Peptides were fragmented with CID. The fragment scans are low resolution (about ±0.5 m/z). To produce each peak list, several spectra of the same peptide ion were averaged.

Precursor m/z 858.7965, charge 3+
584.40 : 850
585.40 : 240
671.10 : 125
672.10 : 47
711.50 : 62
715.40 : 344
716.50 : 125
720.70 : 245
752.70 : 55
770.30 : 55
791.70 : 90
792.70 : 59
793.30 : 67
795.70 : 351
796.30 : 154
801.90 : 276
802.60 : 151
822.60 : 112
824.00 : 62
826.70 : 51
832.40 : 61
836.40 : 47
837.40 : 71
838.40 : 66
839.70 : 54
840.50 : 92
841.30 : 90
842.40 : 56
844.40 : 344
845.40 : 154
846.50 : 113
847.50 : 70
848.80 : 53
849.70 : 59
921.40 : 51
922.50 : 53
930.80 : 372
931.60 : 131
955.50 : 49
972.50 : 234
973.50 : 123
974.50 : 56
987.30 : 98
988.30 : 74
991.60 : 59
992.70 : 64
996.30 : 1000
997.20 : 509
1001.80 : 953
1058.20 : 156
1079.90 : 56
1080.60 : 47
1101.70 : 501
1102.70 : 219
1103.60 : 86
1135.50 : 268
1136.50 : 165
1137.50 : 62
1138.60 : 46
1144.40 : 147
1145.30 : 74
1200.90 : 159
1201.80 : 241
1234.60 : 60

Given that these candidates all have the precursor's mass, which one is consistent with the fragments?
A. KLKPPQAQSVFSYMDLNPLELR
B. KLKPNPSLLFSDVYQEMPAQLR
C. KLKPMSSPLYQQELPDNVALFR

Pick B, KLKPNPSLLFSDVYQEMPAQLR.

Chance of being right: 99%
Matched peaks: 584.40 [y(5)], 585.40 [y(5) iso1], 671.10 [b(12)^2+], 715.40 [y(6)], 716.50 [y(6) iso1], 720.70 [b(13)^2+ or b(19)^3+], 801.90 [b(14)^2+], 844.40 [y(7)], 845.40 [y(7) iso1], 930.80 [b(16)^2+], 955.50 [y(8)-NH3], 972.50 [y(8)], 973.50 [y(8) iso1], 991.60 [b(9)], 996.30 [b(17)^2+], 1135.50 [y(9)], 1136.50 [y(9) iso1], 1144.40 [b(20)^2+], 1200.90 [b(21)^2+], 1234.60 [y(10)]